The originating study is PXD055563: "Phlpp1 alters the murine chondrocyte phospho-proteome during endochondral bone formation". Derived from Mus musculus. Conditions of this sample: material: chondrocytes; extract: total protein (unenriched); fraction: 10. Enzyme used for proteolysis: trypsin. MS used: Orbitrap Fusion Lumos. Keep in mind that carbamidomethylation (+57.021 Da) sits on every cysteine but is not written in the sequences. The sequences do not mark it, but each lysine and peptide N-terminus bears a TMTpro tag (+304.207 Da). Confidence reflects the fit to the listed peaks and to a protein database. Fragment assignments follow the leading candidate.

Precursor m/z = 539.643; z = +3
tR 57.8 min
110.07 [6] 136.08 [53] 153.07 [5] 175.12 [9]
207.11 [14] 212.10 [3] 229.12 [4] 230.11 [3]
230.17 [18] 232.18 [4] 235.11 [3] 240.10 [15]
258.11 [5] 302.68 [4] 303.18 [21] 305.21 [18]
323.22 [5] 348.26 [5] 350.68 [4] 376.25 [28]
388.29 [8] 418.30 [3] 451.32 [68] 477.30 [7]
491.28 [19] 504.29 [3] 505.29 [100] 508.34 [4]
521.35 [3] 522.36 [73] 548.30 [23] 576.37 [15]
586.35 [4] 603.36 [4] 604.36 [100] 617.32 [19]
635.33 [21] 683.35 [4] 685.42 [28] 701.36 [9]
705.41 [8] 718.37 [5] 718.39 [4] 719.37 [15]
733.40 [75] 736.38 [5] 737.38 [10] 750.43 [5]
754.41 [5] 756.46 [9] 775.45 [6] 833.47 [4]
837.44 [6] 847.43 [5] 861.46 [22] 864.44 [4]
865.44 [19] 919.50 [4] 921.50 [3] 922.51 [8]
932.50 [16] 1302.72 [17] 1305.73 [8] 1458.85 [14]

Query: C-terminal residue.
K (lysine).

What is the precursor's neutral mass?
1615.907 Da [(m/z − 1.00728) × 3].

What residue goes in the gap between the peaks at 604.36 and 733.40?
That is a gap of 129.04, so it matches glutamate (E) (residue mass 129.04).

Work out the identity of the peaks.
- y_1, 451.32
- y_2, 522.36
- y_3, 685.42
- y_4, 756.46
- b_1, 376.25
- b_2, 505.29
- b_3, 604.36
- b_4, 733.40
- b_5, 861.46
- b_6, 932.50
- y_7-NH3++, 548.30
- b_3-H2O, 586.35
- a_1, 348.26
- a_2, 477.30
- a_3, 576.37
- a_4, 705.41
- a_5, 833.47
- int. AY-CO, 207.11
- int. EV, 229.12
- int. EQ-CO, 230.11
- int. AY, 235.11
- int. EQ-H2O, 240.10
- int. EQ, 258.11
- Y immonium, 136.08
- intact tag, 305.21

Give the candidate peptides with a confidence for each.
AEVEQAYAK [99%]

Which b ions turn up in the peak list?
b1, b2, b3, b4, b5 and b6.